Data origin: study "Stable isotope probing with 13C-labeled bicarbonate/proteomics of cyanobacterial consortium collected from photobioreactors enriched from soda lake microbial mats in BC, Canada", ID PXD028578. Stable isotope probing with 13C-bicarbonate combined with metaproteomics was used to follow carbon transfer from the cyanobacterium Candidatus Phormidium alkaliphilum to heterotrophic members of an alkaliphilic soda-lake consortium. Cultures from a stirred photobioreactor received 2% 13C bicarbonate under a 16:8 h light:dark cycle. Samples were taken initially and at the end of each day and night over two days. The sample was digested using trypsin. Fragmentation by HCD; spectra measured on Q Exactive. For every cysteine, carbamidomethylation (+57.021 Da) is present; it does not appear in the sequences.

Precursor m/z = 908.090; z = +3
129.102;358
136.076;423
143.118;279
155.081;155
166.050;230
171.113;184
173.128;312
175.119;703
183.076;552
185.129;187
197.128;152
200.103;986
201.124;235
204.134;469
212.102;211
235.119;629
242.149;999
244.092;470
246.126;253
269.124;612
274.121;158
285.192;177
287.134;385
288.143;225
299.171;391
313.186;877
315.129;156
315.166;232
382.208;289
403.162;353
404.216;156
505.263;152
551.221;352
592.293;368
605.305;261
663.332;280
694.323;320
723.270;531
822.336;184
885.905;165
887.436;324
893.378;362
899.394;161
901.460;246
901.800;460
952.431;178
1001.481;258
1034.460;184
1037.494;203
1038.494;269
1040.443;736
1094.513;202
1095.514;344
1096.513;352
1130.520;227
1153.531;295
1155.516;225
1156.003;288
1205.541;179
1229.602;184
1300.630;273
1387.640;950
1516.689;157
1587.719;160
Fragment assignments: 175.119: y_1 +R; 551.221: y_4 +CTD; 723.270: y_6 +GD; 822.336: y_7 +V; 893.378: y_8 +A; 1040.443: y_9 +F; 1153.531: y_10 +I; 1387.640: y_12 +PH; 694.323: y_12^2+; 1516.689: y_13 +E; 1587.719: y_14 +A; 952.431: y_17^2+ +SQT; 1156.003: y_20^2+ +DEY; 1205.541: y_21^2+ +V; 242.149: b_3 +GAI; 313.186: b_4 +A; 403.162: y_7-17^2+; 285.192: a_4; 136.076: imm Y
Best match: GAIAVDEYSQTAEPHIFAVGDCTDR - 90%
Modified residues: only the fixed ones; Formula: C116H176N32O42S; Explained intensity: 38%; Bond coverage: 14 of 24